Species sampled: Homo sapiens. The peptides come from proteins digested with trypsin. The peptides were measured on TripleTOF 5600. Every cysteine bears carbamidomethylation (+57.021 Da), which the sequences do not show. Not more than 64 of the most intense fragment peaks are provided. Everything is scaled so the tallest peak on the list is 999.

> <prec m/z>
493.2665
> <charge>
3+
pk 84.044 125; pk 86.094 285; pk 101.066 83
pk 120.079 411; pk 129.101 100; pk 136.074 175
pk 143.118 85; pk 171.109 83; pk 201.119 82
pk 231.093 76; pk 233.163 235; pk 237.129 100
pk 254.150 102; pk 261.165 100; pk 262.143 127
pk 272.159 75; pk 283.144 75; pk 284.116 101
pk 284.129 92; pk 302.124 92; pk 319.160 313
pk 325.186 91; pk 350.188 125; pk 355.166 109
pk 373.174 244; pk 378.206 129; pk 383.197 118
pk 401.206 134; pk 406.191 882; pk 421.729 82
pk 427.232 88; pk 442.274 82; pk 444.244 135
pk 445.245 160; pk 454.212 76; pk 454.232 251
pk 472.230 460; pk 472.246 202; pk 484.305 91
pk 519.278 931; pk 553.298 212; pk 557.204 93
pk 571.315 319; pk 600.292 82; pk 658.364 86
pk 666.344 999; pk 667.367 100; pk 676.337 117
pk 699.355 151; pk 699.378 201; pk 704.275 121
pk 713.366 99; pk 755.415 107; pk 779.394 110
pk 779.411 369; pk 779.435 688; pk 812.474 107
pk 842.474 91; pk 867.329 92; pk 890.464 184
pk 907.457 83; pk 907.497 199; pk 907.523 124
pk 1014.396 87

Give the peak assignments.
y2 +DK (262.14) | y3 +G (319.16) | y4 +S (406.19) | y5 +I (519.28) | y6 +F (666.34) | y7 +L (779.44) | y8 +Q (907.50) | b4 (401.21) | b5 +A (472.25) | b6 +V (571.32) | b7 +Q (699.38) | y8-NH3 (890.46) | y8-H2O 2+ (445.25) | b4-H2O (383.20) | b5-H2O (454.23) | b6-H2O (553.30) | a2 (143.12) | a3 (272.16) | int(AETA) (373.17) | E-H2O immonium (84.04) | L/I immonium (86.09) | F immonium (120.08)

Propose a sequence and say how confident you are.
* VAETAVQLFISGDK - 99%

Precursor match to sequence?
Referenced to the computed m/z of 493.2681, the error is -3.2 ppm.

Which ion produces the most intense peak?
That's y6 at m/z 666.344, in other words the last 6 residues (FISGDK), charge 1+.

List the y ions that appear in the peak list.
y2, y3, y4, y5, y6, y7 and y8.